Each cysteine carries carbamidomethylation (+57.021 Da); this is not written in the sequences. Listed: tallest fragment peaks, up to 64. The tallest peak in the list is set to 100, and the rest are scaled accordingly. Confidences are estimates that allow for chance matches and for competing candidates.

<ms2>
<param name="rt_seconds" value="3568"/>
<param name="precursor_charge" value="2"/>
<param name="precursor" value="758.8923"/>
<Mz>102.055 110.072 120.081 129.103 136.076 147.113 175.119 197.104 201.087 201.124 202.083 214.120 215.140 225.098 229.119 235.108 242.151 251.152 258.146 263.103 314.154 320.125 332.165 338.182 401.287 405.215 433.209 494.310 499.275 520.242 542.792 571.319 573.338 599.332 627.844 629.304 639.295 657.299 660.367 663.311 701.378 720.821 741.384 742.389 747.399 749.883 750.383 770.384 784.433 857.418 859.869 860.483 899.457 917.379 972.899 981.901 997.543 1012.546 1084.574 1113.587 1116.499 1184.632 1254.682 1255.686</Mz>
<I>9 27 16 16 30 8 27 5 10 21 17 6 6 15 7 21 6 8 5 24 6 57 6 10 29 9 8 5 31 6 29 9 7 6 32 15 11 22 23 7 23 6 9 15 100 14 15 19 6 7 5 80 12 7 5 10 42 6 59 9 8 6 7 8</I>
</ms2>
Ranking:
- DFGLSHLSSGDLLR [99%]
PTMs: none; Monoisotopic mass: 1515.7682 Da; Cleavages seen: 11 of 13; Source protein: GTP:AMP phosphotransferase, mitochondrial (LOC116287965, A0A6P8H2C1); Residues: 56-69; Observed mass: 1515.770 Da
Explained peaks: 747.399 [y7+]; 860.483 [y8+]; 1084.574 [y10+]; 320.125 [b3+]; 997.543 [y9+]; 627.844 [y12++]; 499.275 [y9++]; 542.792 [y10++]; 401.287 [y3+]; 175.119 [y1+]; 110.072 [imm. H]; 263.103 [b2+]; 701.378 [y13++]; 660.367 [y6+]; 657.299 [b6+]; 235.108 [a2+]; 201.124 [internal LS]; 770.384 [b7+]; 120.081 [imm. F]; 225.098 [internal SH]; 742.389 [a7+]; 750.383 [parent-NH3++]; 629.304 [a6+]; 749.883 [parent-H2O++]; 639.295 [b6-H2O+]; 338.182 [internal LSH]; 405.215 [a4+]; 1116.499 [b11+]; 251.152 [internal HL]; 1255.686 [y12+ iso1]; 433.209 [b4+]; 857.418 [b8+]; 1254.682 [y12+]; 573.338 [y5+]; 229.119 [internal DL]; 520.242 [b5+]; 599.332 [y11++]; 258.146 [internal GLS]; 197.104 [internal SH-CO]

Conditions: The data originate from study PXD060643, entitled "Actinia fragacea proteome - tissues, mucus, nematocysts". The material is from Actinia fragacea. Conditions of this sample: extract: SDT buffer protein extract, trypsin digest. The protease used was trypsin. The spectra come from Q Exactive HF, and fragmentation was by HCD.